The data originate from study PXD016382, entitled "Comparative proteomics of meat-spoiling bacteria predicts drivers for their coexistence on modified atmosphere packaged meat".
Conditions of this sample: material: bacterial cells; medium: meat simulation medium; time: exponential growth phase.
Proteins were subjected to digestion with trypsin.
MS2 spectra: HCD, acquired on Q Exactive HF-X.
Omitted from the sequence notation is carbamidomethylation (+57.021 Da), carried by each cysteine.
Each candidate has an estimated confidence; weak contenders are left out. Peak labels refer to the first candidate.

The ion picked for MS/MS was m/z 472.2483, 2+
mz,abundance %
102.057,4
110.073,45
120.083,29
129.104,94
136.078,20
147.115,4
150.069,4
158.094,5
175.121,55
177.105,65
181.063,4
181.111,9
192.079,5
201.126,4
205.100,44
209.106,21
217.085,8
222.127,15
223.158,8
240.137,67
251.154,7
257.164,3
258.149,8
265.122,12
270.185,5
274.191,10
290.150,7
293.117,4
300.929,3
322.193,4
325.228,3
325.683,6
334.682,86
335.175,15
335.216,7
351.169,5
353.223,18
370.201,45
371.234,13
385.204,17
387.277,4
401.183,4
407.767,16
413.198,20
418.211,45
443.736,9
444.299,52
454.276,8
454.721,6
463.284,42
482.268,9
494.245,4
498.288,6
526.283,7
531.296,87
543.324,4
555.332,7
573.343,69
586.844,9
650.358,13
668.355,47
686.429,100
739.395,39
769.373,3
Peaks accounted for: y1 = 175.121; y2 = 290.150; y3 = 418.211; y4 = 531.296; y5 = 668.355; y5++ = 334.682; y6 = 739.395; y6++ = 370.201; y7++ = 443.736; b2 = 205.100; b4 = 413.198; b5 = 526.283; b7 = 769.373; y1-NH3 = 158.094; y3-NH3 = 401.183; a2 = 177.105; a4 = 385.204; a5 = 498.288; internal AH-CO = 181.111; internal AH = 209.106; internal HI-CO = 223.158; internal HI = 251.154; internal AHI = 322.193; internal HIQD = 494.245; immonium H = 110.073; immonium F = 120.083
Best candidate: GFAHIQDR - strong, 85%; or GFAHLQDR - very weak, 15%
These differ only by I and L, which have the same mass.
PTMs: none
Chemical formula: C41H62N14O12
Theoretical neutral mass: 942.4672 Da
Share of listed intensity explained: 51%
Cleavages seen: 7 of 7
Neutral mass: 942.482 Da
Order not fixed by the main ion series: none